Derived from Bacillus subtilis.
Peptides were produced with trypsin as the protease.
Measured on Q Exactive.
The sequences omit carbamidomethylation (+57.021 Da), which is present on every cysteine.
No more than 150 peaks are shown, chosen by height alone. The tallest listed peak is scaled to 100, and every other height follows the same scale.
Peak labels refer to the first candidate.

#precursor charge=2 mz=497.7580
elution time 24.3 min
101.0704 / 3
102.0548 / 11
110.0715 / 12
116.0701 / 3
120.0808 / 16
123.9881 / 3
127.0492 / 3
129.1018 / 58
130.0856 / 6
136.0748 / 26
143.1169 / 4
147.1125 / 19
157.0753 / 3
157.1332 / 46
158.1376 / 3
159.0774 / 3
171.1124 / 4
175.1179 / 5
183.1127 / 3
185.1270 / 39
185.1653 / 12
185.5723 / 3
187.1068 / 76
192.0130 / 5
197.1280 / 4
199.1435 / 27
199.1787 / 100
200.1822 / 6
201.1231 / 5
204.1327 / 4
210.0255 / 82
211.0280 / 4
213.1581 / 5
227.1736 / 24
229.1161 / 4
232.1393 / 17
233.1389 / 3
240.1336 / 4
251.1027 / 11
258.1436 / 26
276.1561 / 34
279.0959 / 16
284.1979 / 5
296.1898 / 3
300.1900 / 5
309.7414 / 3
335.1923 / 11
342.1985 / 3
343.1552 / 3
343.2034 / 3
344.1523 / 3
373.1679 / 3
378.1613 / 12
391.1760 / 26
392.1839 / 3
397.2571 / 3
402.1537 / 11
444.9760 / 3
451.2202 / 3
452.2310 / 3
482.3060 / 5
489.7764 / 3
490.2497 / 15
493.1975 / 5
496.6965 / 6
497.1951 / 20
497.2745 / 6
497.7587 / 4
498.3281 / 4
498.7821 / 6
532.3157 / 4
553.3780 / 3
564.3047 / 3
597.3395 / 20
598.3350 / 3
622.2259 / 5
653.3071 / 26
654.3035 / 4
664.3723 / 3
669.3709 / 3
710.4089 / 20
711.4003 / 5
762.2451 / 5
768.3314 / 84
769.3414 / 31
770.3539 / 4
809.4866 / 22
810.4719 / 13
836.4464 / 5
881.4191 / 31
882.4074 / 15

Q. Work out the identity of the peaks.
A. 102.0548 is Imm-E | 129.1018 is y1-H2O | 130.0856 is y1-NH3 | 136.0748 is Imm-Y | 147.1125 is y1 | 199.1787 is a2 | 200.1822 is a2+i | 227.1736 is b2 | 258.1436 is y2-H2O | 276.1561 is y2 | 342.1985 is b3 | 373.1679 is y3-H2O | 378.1613 is internal DYV | 391.1760 is y3 | 490.2497 is y4 | 653.3071 is y5 | 768.3314 is y6 | 769.3414 is y6+i | 881.4191 is y7

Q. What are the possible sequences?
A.
1. LLDYVDEK, probability 99%

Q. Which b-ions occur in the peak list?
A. b2 and b3.

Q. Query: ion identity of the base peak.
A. m/z 199.1787 is assigned as a2, that is, the first 2 residues (LL), charge 1+, minus CO.